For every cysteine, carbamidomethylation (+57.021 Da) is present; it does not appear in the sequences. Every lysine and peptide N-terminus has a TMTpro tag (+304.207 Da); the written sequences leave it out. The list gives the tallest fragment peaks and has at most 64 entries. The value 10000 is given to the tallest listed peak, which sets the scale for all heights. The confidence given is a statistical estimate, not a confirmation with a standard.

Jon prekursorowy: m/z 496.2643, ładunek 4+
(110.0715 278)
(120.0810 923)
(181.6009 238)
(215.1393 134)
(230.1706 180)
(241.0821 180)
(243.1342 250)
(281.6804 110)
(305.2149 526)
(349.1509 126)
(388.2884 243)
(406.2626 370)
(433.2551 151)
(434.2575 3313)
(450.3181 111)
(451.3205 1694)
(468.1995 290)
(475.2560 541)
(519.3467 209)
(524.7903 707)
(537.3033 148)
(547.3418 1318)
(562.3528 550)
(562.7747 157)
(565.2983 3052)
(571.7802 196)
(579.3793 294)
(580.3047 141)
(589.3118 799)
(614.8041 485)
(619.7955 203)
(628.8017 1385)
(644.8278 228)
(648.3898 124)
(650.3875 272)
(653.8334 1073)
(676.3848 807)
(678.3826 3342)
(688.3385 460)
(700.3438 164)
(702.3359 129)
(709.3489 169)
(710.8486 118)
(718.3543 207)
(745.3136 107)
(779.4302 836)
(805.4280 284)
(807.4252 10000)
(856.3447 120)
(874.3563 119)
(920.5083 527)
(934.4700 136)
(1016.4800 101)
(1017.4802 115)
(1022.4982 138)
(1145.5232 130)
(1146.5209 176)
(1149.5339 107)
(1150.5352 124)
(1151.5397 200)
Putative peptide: no confident match

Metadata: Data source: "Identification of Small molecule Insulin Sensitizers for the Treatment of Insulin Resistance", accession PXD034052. Species sampled: Mus musculus. Sample conditions: multiplex: pooled TMTpro-16plex channels of mixed experimental conditions. The protein sample was treated with trypsin for digestion. The instrument was Orbitrap Eclipse, and the fragmentation method was HCD.